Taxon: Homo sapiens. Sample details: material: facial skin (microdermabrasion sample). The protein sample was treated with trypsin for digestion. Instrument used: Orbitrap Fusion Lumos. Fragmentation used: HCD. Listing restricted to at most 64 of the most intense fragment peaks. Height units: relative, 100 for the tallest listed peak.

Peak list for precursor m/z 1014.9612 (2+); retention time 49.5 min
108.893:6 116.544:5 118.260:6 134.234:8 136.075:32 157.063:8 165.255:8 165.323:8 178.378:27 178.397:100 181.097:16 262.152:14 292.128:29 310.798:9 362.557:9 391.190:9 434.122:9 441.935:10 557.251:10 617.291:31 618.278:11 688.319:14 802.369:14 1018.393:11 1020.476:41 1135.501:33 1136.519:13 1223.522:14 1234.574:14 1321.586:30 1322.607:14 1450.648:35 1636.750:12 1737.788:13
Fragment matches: 262.152 y2 +SR, 391.190 y3 +E, 617.291 y5 +PE, 688.319 y6 +A, 802.369 y7 +N, 1020.476 y9 +FA, 1135.501 y10 +D, 1234.574 y11 +V, 1321.586 y12 +S, 1450.648 y13 +E, 1636.750 y15 +SV, 1737.788 y16 +T, 292.128 b2 +YQ, 136.075 Imm-Y
Likeliest peptide: YQTSVESVDFANAPEESR
Conf.: 0.99
Calculated mass: 2027.9072 Da | Matched intensity: 51% | Cleavages seen: 12 of 17 | Taxon: Homo sapiens | Observed mass: 2027.908 Da